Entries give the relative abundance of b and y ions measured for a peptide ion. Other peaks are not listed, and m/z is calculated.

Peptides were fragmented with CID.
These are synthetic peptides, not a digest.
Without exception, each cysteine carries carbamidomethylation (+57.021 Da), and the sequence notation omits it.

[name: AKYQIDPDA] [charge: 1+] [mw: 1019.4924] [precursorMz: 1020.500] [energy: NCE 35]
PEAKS
363.203/1.0% "b3"
417.162/1.0% "y4"
491.261/2.0% "b4"
604.345/10.0% "b5"
658.304/4.0% "y6"
719.372/100.0% "b6"
816.425/1.0% "b7"
821.368/6.0% "y7"
931.452/31.0% "b8"
949.463/5.0% "y8"
//

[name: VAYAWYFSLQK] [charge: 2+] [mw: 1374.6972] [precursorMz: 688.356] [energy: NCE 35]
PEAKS
275.171/8.0% "y2"
334.176/34.0% "b3"
388.255/16.0% "y3"
393.213/2.0% "y6++"
405.213/38.0% "b4"
475.287/84.0% "y4"
486.253/18.0% "y7++"
521.771/1.0% "y8++"
591.293/56.0% "b5"
603.303/97.0% "y9++"
622.356/55.0% "y5"
638.822/12.0% "y10++"
754.356/37.0% "b6"
785.419/94.0% "y6"
901.424/51.0% "b7"
971.499/100.0% "y7"
988.456/11.0% "b8"
1042.536/61.0% "y8"
1101.540/13.0% "b9"
1205.599/28.0% "y9"
1229.599/30.0% "b10"
1276.636/2.0% "y10"
//

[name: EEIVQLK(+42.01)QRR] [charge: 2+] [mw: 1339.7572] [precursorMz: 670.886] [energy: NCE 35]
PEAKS
259.092/16.0% "b2"
372.177/14.0% "b3"
435.767/4.0% "y6++"
441.750/14.0% "b7++"
459.279/5.0% "y3"
471.245/3.0% "b4"
485.301/7.0% "y7++"
541.843/100.0% "y8++"
583.830/1.0% "b9++"
599.304/3.0% "b5"
606.365/57.0% "y9++"
629.384/3.0% "y4"
712.388/3.0% "b6"
742.468/3.0% "y5"
870.527/2.0% "y6"
882.493/2.0% "b7"
969.595/2.0% "y7"
1166.653/21.0% "b9"
//

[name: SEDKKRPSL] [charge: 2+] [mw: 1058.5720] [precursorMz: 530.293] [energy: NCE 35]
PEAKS
217.082/9.0% "b2"
219.134/3.0% "y2"
316.187/18.0% "y3"
332.109/11.0% "b3"
364.742/69.0% "y6++"
372.704/2.0% "b6++"
421.230/3.0% "b7++"
422.256/100.0% "y7++"
460.204/4.0% "b4"
464.746/13.0% "b8++"
472.288/42.0% "y4"
486.777/5.0% "y8++"
588.299/5.0% "b5"
600.383/75.0% "y5"
728.478/24.0% "y6"
744.400/24.0% "b6"
843.505/16.0% "y7"
//